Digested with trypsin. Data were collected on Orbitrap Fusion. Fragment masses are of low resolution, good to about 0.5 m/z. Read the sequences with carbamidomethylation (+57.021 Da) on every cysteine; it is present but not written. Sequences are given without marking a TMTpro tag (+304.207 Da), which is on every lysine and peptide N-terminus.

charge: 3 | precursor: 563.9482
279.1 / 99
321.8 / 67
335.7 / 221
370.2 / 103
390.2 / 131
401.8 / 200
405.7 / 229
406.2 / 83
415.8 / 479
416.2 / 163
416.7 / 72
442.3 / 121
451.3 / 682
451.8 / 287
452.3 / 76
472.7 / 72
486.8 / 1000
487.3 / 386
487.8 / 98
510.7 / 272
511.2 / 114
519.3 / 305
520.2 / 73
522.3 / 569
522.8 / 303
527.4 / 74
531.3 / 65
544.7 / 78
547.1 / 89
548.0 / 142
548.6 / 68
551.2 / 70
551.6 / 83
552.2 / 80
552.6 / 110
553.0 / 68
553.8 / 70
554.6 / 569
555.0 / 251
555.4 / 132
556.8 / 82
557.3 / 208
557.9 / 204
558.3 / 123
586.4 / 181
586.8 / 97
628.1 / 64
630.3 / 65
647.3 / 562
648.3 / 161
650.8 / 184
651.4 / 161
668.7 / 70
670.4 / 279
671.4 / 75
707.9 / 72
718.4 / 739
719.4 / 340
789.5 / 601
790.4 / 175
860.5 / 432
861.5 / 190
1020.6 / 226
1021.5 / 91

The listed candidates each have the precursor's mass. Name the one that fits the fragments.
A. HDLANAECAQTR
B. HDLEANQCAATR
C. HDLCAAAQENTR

Option C.

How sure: firm
Peak assignments: 486.8 is b6(2+), 718.4 is y6, 451.3 is b5(2+), 789.5 is y7, 522.3 is b7(2+), 647.3 is y5, 415.8 is b4(2+), 860.5 is y8, 719.4 is y6 13C, 519.3 is y4, 670.4 is b3, 510.7 is y9(2+), 1020.6 is y9, 335.7 is b3(2+), 557.3 is b2, 557.9 is prec-18(3+), 861.5 is y8 13C, 650.8 is b9(2+), 586.4 is b8(2+), 790.4 is y7 13C, 648.3 is y5 13C, 390.2 is y3, 442.3 is b1, 279.1 is b2(2+), 1021.5 is y9 13C, 671.4 is b3 13C, 520.2 is y4 13C, 707.9 is b10(2+), 630.3 is y5-17